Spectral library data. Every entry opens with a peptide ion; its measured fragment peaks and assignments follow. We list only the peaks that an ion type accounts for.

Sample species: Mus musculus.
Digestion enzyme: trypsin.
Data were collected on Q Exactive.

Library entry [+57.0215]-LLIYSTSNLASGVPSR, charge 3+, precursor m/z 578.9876
136.075 (176) (imm(Y))
143.116 (630) (a1)
171.111 (115) (b1)
175.118 (163) (y1)
249.158 (103) (int IY-CO)
256.201 (761) (a2)
277.154 (95) (int IY)
284.194 (642) (b2)
342.175 (299) (y3-NH3)
359.201 (455) (y3)
397.279 (439) (b3)
458.273 (111) (y4)
515.291 (519) (y5)
560.342 (145) (b4)
584.317 (40) (y6-H2O)
602.322 (999) (y6)
655.347 (100) (y7-H2O)
673.358 (877) (y7)
768.432 (36) (y8-H2O)
786.444 (131) (y8)
Posterior probability: 90%